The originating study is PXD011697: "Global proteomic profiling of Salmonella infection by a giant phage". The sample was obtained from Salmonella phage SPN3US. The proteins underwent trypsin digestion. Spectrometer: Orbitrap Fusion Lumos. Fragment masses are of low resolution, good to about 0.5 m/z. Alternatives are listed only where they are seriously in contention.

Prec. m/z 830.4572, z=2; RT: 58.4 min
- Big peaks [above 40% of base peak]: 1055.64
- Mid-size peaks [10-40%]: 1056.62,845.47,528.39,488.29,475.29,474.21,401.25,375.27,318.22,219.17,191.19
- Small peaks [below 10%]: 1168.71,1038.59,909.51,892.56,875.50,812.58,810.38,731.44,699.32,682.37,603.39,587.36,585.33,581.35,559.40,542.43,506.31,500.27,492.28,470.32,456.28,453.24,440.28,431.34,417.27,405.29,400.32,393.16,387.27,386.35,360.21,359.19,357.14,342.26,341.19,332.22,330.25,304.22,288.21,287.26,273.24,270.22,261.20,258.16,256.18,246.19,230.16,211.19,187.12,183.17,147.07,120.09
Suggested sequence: FAVSSIPINQQTQVK
Confidence: 99%
Molecular formula: C74H122N20O23; Monoisotopic mass: 1658.8992 Da; Mass error: +0.4 ppm; Explained intensity: 51%; Neutral mass: 1658.900 Da; Stretches of unproven order: F1-A2, P7-I8, T12-Q13
Fragment matches: 147.07 (y1) | 191.19 (a2) | 219.17 (b2) | 246.19 (y2) | 318.22 (b3) | 387.27 (b4-18) | 405.29 (b4) | 474.21 (b5-18) | 475.29 (y4) | 492.28 (b5) | 528.39 (y9(2+)) | 587.36 (b6-18) | 603.39 (y5) | 731.44 (y6) | 845.47 (y7) | 1038.59 (y9-17) | 1055.64 (y9) | 1056.62 (y9+i)